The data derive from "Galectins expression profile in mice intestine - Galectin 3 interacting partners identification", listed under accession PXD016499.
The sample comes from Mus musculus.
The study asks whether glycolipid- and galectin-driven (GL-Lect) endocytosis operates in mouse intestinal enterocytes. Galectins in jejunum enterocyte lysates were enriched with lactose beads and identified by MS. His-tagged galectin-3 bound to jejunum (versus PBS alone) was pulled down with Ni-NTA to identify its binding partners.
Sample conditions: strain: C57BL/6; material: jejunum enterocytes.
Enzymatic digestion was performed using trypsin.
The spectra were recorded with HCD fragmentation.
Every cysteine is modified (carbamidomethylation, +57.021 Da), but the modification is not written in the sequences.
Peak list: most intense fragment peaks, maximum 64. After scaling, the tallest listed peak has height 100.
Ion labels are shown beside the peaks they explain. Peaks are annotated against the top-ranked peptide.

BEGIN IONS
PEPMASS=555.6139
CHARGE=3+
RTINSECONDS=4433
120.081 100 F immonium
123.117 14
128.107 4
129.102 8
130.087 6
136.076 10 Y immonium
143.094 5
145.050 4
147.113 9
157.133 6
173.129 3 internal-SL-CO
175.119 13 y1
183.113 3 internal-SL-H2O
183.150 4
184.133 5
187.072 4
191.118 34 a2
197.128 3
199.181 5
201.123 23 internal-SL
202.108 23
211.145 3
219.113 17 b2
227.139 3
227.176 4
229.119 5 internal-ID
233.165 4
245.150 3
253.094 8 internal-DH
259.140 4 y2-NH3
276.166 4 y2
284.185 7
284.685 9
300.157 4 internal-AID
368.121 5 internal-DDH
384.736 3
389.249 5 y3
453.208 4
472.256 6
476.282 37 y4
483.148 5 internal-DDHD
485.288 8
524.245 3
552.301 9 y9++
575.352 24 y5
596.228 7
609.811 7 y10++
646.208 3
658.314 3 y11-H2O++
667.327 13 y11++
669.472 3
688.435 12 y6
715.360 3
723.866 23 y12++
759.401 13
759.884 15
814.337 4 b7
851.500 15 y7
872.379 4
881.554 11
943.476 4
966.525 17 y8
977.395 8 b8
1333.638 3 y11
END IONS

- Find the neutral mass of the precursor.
  The calculation (m/z − 1.00728) × 3 returns 1663.820 Da.

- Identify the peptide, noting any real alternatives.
  FAIDDHDYLVSLTR
Posterior probability: 0.99
Runners-up: -

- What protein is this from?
  Phosphatidylinositol 5-phosphate 4-kinase type-2 gamma (Pip4k2c, Q91XU3), residues 115 to 128.

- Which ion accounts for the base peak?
  m/z 120.081 represents F immonium, namely the immonium ion of phenylalanine.